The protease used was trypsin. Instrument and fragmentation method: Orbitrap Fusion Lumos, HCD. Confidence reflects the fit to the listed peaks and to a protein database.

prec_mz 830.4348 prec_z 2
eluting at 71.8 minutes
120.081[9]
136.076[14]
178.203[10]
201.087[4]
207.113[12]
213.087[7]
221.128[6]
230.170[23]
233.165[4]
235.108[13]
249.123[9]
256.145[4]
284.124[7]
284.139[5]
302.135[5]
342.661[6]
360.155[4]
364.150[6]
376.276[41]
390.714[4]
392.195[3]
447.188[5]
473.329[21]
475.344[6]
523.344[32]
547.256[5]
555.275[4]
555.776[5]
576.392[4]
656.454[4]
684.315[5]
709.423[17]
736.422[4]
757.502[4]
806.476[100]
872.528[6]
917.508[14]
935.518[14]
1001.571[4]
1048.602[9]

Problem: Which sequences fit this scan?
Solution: YAETFLEPWFK[+229.1629]
Match probability: 99%

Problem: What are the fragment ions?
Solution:
- y1, 376.276
- y2, 523.344
- y3, 709.423
- y4, 806.476
- y5, 935.518
- y6, 1048.602
- b2, 235.108
- b3, 364.150
- y5-18, 917.508
- b4-18, 447.188
- a2, 207.113
- int. AE, 201.087
- int. TF-28, 221.128
- int. TF, 249.123
- int. PW-28, 256.145
- int. AET-18, 284.124
- int. PW, 284.139
- int. AET, 302.135
- Imm-F, 120.081
- Imm-Y, 136.076
- tag ion, 230.170